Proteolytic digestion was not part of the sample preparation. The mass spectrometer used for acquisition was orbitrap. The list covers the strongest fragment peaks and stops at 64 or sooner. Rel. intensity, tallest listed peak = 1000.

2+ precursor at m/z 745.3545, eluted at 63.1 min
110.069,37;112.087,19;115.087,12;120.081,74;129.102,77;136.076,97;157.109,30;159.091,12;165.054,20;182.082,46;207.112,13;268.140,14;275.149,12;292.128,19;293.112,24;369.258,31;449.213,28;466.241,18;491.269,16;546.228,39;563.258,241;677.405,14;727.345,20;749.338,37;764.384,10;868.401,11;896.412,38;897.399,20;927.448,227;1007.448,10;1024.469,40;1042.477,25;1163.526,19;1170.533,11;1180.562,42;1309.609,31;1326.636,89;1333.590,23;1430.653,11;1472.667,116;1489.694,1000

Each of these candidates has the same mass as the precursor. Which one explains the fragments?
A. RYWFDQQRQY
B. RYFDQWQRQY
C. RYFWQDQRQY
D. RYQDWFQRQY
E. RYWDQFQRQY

RYQDWFQRQY, choice D. Number of matched b and y ions: 7 for A, 7 for B, 7 for C, 11 for D and 8 for E.

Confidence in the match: 99%
Matched peaks:
y(1)	182.082
y(3)	466.241
y(6)	927.448
y(7)	1042.477
y(8)	1170.533
y(9)	1333.590
b(4)	563.258
b(5)	749.338
b(6)	896.412
b(7)	1024.469
b(8)	1180.562
y(2)-H2O	292.128
y(2)-NH3	293.112
y(3)-NH3	449.213
b(4)-NH3	546.228
b(7)-NH3	1007.448
precursor	1489.694
imm R-NH3	112.087
imm F	120.081
imm Y	136.076
imm W	159.091